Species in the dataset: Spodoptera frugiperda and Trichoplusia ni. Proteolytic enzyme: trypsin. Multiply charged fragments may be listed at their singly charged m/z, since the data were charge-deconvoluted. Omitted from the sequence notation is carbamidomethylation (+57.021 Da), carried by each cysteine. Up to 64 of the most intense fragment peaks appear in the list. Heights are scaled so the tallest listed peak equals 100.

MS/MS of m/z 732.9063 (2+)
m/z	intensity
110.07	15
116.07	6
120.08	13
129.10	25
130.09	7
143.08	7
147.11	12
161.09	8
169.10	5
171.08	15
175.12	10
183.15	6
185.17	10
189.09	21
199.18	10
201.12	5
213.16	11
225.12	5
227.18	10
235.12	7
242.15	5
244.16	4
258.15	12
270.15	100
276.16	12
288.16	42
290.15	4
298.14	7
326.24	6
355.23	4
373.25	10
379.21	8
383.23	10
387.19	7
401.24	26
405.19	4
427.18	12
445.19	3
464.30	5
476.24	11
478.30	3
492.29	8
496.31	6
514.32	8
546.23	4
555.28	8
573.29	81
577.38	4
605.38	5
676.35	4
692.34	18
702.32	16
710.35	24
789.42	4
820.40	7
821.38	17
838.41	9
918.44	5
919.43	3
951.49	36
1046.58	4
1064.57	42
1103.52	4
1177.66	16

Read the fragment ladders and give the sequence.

Precursor at m/z 732.9063 and 2+, hence neutral mass 1463.798 Da.

y ladder from the C-terminus, baseline water + proton = 19.018:
y1 147.11: +128.09 = K
y2 276.16: +129.05 = E
y4 476.24: +200.08 = a gap, perhaps A + E
y5 573.29: +97.05 = P
y6 710.35: +137.06 = H
y7 838.41: +128.06 = Q
y8 951.49: +113.08 = L/I
y9 1064.57: +113.08 = L/I
y10 1177.66: +113.09 = L/I
From: last y ion; to: whole peptide (MH+); difference: 287.15 = a gap, perhaps M + R, or T + W

b ladder, starting at 1.007 for a proton, read from the N-terminus:
b2 189.09: +188.08 = a gap, perhaps S + T
b3 288.16: +99.07 = V
b4 401.24: +113.08 = L/I
b5 514.32: +113.08 = L/I

That gives <gap 188.08>VLLLQHP<gap 200.08>EK; these steps do not settle the rest. Each L may be isoleucine.

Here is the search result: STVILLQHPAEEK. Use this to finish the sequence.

188.08 = ST (calculated 188.080)
200.08 = AE (calculated 200.080)
Its calculated mass is 1463.798 Da, and the precursor gives 1463.798.

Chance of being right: 0.99
Peak labels:
m/z 147.11: y1+
m/z 276.16: y2+
m/z 476.24: y4+
m/z 573.29: y5+
m/z 710.35: y6+
m/z 838.41: y7+
m/z 951.49: y8+
m/z 1064.57: y9+
m/z 1177.66: y10+
m/z 189.09: b2+
m/z 288.16: b3+
m/z 401.24: b4+
m/z 514.32: b5+
m/z 129.10: y1-H2O+
m/z 130.09: y1-NH3+
m/z 258.15: y2-H2O+
m/z 387.19: y3-H2O+
m/z 555.28: y5-H2O+
m/z 692.34: y6-H2O+
m/z 820.40: y7-H2O+
m/z 821.38: y7-NH3+
m/z 171.08: b2-H2O+
m/z 270.15: b3-H2O+
m/z 383.23: b4-H2O+
m/z 496.31: b5-H2O+
m/z 161.09: a2+
m/z 373.25: a4+
m/z 169.10: int PA
m/z 185.17: int VI-CO
m/z 199.18: int IL-CO
m/z 201.12: int TV
m/z 213.16: int VI
m/z 227.18: int IL
m/z 235.12: int HP
m/z 242.15: int LQ
m/z 298.14: int PAE
m/z 326.24: int VIL
m/z 355.23: int LLQ
m/z 379.21: int LQH
m/z 427.18: int PAEE
m/z 492.29: int LLQH
m/z 110.07: immonium H